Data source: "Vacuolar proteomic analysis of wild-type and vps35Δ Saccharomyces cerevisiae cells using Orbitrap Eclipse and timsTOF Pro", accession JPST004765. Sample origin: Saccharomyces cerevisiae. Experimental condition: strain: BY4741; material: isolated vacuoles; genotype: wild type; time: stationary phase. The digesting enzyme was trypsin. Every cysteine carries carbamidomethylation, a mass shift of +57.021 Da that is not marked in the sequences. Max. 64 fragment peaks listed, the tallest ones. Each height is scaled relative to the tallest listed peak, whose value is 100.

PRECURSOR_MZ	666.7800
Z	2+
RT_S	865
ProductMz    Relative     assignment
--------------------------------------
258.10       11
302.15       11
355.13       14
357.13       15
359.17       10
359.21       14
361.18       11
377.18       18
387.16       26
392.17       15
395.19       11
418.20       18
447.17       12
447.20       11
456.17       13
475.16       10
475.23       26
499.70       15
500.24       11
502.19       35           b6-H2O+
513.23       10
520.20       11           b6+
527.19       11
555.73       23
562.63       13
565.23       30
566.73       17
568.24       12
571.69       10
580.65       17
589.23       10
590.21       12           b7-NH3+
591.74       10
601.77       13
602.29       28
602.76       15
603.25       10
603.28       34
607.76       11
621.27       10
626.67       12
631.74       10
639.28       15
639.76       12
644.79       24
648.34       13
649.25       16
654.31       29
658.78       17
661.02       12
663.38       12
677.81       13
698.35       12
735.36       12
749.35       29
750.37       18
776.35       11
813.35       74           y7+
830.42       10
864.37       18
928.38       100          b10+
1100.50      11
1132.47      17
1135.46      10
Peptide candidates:
1. SGSNSSSSSFEEK | 0.60